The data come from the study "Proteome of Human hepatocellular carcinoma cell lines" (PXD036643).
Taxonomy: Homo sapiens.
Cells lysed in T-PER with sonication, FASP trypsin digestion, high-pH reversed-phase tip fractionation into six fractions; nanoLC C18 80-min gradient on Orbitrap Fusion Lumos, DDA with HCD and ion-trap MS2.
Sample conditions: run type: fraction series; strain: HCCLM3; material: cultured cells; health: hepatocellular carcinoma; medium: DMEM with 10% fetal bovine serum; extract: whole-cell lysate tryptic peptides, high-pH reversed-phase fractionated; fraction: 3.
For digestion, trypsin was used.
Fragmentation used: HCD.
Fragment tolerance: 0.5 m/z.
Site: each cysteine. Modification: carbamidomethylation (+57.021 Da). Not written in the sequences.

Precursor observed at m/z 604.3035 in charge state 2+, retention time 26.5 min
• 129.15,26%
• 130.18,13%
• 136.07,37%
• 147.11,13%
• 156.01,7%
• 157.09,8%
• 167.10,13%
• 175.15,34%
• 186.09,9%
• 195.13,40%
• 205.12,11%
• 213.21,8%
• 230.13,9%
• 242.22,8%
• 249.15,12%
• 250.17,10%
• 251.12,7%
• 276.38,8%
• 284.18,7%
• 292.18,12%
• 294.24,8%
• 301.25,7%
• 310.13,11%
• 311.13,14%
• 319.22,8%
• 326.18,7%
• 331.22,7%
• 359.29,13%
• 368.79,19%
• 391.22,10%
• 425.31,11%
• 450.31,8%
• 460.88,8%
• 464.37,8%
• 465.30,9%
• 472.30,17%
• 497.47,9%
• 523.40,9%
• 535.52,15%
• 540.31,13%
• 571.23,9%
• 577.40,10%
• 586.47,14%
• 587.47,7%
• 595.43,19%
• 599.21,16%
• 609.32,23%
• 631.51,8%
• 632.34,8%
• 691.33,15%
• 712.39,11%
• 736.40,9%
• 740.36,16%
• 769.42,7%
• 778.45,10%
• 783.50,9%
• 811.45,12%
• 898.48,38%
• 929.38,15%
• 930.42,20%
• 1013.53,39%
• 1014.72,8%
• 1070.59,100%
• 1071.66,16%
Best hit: HGDSAMHLALR (firm)
Molecular formula: C50H82N18O15S
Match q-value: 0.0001
Organism: Homo sapiens
Neutral mass: 1206.592 Da
What each peak is:
• 129.15,26% = ?
• 130.18,13% = ?
• 136.07,37% = ?
• 147.11,13% = ?
• 156.01,7% = ?
• 157.09,8% = y1-H2O
• 167.10,13% = a2
• 175.15,34% = y1
• 186.09,9% = ?
• 195.13,40% = b2
• 205.12,11% = ?
• 213.21,8% = ?
• 230.13,9% = ?
• 242.22,8% = ?
• 249.15,12% = ?
• 250.17,10% = ?
• 251.12,7% = ?
• 276.38,8% = ?
• 284.18,7% = ?
• 292.18,12% = b3-H2O
• 294.24,8% = ?
• 301.25,7% = ?
• 310.13,11% = b3
• 311.13,14% = ?
• 319.22,8% = ?
• 326.18,7% = ?
• 331.22,7% = ?
• 359.29,13% = y3
• 368.79,19% = b7^2
• 391.22,10% = ?
• 425.31,11% = b8^2
• 450.31,8% = ?
• 460.88,8% = b9^2
• 464.37,8% = ?
• 465.30,9% = ?
• 472.30,17% = y4
• 497.47,9% = ?
• 523.40,9% = ?
• 535.52,15% = ?
• 540.31,13% = ?
• 571.23,9% = a6
• 577.40,10% = ?
• 586.47,14% = ?
• 587.47,7% = ?
• 595.43,19% = p-H2O^2
• 599.21,16% = b6
• 609.32,23% = y5
• 631.51,8% = ?
• 632.34,8% = ?
• 691.33,15% = ?
• 712.39,11% = ?
• 736.40,9% = b7
• 740.36,16% = y6
• 769.42,7% = ?
• 778.45,10% = ?
• 783.50,9% = ?
• 811.45,12% = y7
• 898.48,38% = y8
• 929.38,15% = ?
• 930.42,20% = ?
• 1013.53,39% = y9
• 1014.72,8% = y9+i
• 1070.59,100% = y10
• 1071.66,16% = y10+i